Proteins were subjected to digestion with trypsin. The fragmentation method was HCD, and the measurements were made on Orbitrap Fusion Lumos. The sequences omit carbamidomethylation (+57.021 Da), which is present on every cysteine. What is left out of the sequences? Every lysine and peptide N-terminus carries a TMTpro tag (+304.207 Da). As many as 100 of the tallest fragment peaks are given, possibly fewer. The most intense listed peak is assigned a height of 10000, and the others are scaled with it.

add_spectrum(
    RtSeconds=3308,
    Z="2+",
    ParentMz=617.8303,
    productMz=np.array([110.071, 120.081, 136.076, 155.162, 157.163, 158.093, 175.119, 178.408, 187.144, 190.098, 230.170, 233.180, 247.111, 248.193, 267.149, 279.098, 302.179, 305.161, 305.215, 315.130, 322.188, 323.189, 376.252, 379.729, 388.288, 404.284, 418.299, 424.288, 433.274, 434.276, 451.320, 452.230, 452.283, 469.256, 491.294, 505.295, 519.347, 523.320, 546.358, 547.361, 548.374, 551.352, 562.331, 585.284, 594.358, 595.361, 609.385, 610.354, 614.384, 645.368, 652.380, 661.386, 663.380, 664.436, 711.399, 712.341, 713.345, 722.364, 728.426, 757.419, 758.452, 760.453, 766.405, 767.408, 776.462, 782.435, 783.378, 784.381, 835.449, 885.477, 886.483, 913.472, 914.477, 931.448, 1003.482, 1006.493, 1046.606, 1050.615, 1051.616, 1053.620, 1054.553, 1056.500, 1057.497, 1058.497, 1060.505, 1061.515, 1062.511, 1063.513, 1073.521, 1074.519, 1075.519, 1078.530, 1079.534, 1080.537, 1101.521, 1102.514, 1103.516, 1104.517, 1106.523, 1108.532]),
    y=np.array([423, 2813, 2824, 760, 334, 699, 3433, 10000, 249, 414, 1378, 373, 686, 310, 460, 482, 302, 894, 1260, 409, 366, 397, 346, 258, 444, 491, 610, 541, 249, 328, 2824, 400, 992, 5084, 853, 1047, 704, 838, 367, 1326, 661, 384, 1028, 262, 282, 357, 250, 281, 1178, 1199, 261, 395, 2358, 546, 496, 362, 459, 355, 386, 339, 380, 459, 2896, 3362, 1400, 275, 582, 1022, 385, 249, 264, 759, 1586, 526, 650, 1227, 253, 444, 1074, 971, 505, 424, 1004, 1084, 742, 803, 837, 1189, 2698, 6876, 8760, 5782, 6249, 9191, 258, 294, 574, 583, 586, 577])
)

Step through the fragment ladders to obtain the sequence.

Given a precursor m/z of 617.8303 and a charge of 2+, the neutral mass equals 1233.646 Da.

y series, read from the C-terminus, beginning at water plus a proton (19.018):
y1 175.119: +156.101 = R
y2 322.188: +147.069 = F
y3 469.256: +147.068 = F
y? 712.341: +243.085 = possibly D + Q, or E + N, or G + W (order not shown)
y? 783.378: +71.037 = A
How far from the last y ion to MH+? 451.28 = F with the terminal +304.21

b ions in order from the N-terminus, measured from a proton (1.007):
b1 452.283: +451.276 = F with the terminal +304.21
b2 523.320: +71.037 = A
b3 594.358: +71.038 = A
b5 766.405: +172.047 = possibly D + G (order not shown)
b6 913.472: +147.067 = F
The whole peptide (MH+ - H2O) lies 303.17 above the last b ion, matching possibly F + R (order not shown)

From these steps alone: FAA<172.047>FFR.

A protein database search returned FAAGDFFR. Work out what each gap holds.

Gap 172.047 -> GD (172.048)
Calculated mass 1233.647 Da; observed 1233.646 Da.

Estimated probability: 0.99
Assignments: 120.081 -> imm(F); 158.093 -> y1-NH3; 175.119 -> y1; 305.161 -> y2-NH3; 305.215 -> whole tag; 322.188 -> y2; 424.288 -> a1; 452.230 -> y3-NH3; 452.283 -> b1; 469.256 -> y3; 523.320 -> b2; 594.358 -> b3; 712.341 -> y6; 766.405 -> b5; 783.378 -> y7; 885.477 -> a6; 886.483 -> a6 iso1; 913.472 -> b6